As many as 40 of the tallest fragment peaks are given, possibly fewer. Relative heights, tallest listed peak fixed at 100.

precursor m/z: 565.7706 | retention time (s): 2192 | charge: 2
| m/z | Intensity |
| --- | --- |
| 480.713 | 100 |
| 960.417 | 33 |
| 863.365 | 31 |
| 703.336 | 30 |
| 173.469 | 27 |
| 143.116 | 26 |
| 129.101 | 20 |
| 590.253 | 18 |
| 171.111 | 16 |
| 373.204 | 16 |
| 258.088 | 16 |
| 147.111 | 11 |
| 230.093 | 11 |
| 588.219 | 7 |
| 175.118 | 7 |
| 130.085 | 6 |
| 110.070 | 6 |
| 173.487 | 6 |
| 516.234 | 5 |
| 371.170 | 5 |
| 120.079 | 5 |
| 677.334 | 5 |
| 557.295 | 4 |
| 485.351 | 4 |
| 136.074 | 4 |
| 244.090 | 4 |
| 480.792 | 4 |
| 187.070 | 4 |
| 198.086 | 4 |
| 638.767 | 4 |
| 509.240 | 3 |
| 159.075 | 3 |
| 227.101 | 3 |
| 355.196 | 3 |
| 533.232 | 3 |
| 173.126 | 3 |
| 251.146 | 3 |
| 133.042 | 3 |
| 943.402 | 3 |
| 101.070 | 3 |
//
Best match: VAPC[Carbamidomethyl]LGC[Carbamidomethyl]PEK (99%)
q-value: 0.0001
From protein: Kininogen-1 (H4Q32_000042, A0ABQ8LHH9)
Measured neutral mass: 1129.527 Da
Residues whose order the peaks leave open: P8-E9
Ions assigned: 480.71 y8^2, 960.42 y8, 863.37 y7, 703.34 y6, 143.12 a2, 129.10 y1-H2O, 590.25 y5, 171.11 b2, 373.20 y3, 258.09 internal PC[Carbamidomethyl], 147.11 y1, 230.09 internal PC[Carbamidomethyl]-CO, 588.22 internal PC[Carbamidomethyl]LGC[Carbamidomethyl], 130.09 y1-NH3, 516.23 y9^2, 371.17 internal PC[Carbamidomethyl]L, 227.10 internal PE, 355.20 y3-H2O, 533.23 y4, 133.04 Imm-C(cam)

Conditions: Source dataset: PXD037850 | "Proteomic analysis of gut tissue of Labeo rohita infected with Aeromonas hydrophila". The origin of the sample is Labeo rohita. Digestion: trypsin. Fragmentation was carried out by HCD, with Orbitrap Fusion as the instrument.